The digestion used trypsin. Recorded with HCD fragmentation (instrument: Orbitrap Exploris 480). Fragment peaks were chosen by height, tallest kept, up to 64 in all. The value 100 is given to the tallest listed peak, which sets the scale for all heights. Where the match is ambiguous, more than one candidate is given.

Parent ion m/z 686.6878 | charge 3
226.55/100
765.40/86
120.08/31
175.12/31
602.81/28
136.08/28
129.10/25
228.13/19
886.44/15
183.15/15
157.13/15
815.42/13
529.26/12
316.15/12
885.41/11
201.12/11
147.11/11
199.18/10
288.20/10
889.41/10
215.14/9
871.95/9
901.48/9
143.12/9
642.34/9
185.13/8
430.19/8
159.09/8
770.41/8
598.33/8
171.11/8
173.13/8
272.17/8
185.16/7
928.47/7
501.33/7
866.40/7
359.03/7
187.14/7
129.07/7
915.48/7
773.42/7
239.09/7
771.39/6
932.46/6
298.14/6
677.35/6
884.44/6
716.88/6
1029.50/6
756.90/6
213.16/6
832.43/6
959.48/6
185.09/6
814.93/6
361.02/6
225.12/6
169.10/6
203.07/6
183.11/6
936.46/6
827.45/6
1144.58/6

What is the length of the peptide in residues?
Peptide length = 19 residues.

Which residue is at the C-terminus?
Arginine, written R.

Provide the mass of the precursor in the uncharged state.
2057.042 Da, found by subtracting 1.00728 from the m/z and multiplying the difference by 3.

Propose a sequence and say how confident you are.
SDLNVPLDGTTITDDGRIR
How sure: 0.99
Other contenders: -

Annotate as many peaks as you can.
{"765.40": "y14(2+)", "175.12": "y1", "602.81": "y11(2+)", "529.26": "b5", "316.15": "b3", "288.20": "y2", "871.95": "y16(2+)", "430.19": "b4", "598.33": "y5-H2O", "928.47": "y8-NH3", "501.33": "y4", "298.14": "b3-H2O", "716.88": "y13(2+)", "756.90": "y14-NH3(2+)", "832.43": "y7", "814.93": "y15(2+)", "203.07": "b2"}

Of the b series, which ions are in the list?
b2, b3, b4 and b5.

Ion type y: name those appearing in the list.
y1, y2, y4, y7, y11, y13, y14, y15 and y16.

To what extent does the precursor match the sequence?
The calculated m/z equals 686.6869; accordingly, the error equals +1.3 ppm.

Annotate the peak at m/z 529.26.
The peak at m/z 529.26 comes from b5, that is, the first 5 residues (SDLNV), charge 1+.